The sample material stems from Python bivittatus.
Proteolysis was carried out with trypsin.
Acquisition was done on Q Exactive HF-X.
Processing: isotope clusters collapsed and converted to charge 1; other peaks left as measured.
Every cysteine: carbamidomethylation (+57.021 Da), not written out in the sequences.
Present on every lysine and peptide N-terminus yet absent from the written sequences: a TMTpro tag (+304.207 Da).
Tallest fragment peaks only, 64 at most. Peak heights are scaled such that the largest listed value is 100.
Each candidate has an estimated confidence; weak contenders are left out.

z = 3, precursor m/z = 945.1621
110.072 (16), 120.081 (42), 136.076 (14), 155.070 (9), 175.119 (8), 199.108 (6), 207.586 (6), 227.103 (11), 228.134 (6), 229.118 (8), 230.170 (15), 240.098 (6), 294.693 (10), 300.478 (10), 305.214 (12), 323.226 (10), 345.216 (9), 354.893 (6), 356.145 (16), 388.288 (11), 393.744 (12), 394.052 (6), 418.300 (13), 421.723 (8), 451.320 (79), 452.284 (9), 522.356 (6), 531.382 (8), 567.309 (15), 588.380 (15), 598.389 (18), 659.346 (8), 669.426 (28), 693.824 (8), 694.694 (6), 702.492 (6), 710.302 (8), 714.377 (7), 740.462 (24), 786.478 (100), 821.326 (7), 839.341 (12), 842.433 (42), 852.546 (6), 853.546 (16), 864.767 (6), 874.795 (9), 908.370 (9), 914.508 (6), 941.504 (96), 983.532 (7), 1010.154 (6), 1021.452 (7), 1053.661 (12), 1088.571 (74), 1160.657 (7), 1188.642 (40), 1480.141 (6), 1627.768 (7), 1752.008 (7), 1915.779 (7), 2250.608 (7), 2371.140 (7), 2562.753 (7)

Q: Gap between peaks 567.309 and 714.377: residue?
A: The distance between the peaks is 147.068, which fits the residue mass of phenylalanine (F), 147.068.

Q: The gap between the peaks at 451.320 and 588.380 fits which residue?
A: The two peaks differ by 137.060; this matches histidine (H), residue mass 137.059.

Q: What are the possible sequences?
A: FDFQVFVETMEQELPTHK
Est. probability: 99%
Close rivals: none close

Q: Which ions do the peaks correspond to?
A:
451.320  y1
588.380  y2
294.693  y2(2+)
345.216  y3(2+)
786.478  y4
393.744  y4(2+)
452.284  b1
567.309  b2
714.377  b3
842.433  b4
941.504  b5
1088.571  b6
199.108  PT internal
228.134  QV internal
229.118  VE internal
110.072  Imm-H
120.081  Imm-F
305.214  whole tag

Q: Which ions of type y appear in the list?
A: y1, y2, y3 and y4.